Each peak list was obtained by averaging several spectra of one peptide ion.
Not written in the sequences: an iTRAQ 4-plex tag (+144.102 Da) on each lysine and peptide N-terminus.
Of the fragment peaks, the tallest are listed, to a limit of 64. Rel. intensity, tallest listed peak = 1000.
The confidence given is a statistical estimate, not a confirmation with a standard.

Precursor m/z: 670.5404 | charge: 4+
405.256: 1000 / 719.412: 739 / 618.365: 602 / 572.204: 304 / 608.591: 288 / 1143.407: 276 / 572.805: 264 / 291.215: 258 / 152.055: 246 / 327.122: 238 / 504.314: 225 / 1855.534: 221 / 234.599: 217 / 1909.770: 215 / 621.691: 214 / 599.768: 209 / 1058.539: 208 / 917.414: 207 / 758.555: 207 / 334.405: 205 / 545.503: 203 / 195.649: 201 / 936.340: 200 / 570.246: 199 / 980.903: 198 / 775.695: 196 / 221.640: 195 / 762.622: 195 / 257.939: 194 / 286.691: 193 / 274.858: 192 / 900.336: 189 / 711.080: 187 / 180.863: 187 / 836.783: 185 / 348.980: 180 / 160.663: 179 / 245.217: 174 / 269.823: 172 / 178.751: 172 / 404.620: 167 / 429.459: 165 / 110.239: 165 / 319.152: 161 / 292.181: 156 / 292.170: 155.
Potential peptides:
1) YMMDDDNNMM[+15.9949]NPDNVTNVNK (toss-up)
2) YMMDDDNNM[+15.9949]MNPDNVTNVNK (long shot)
Same sequence; the site is what is uncertain.
Ions assigned (best match):
405.256: 1000 y2 / 719.412: 739 y5 / 618.365: 602 y4 / 572.204: 304 ? / 608.591: 288 ? / 1143.407: 276 b8 / 572.805: 264 y9++ / 291.215: 258 y1 / 152.055: 246 ? / 327.122: 238 internal NPD / 504.314: 225 y3 / 1855.534: 221 ? / 234.599: 217 ? / 1909.770: 215 ? / 621.691: 214 ? / 599.768: 209 ? / 1058.539: 208 ? / 917.414: 207 ? / 758.555: 207 ? / 334.405: 205 ? / 545.503: 203 ? / 195.649: 201 ? / 936.340: 200 ? / 570.246: 199 b3 / 980.903: 198 ? / 775.695: 196 ? / 221.640: 195 ? / 762.622: 195 ? / 257.939: 194 ? / 286.691: 193 ? / 274.858: 192 ? / 900.336: 189 ? / 711.080: 187 ? / 180.863: 187 ? / 836.783: 185 ? / 348.980: 180 ? / 160.663: 179 ? / 245.217: 174 ? / 269.823: 172 ? / 178.751: 172 ? / 404.620: 167 ? / 429.459: 165 ? / 110.239: 165 ? / 319.152: 161 ? / 292.181: 156 ? / 292.170: 155 ?.

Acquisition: This one is from Plasmodium falciparum. The method of fragmentation was HCD.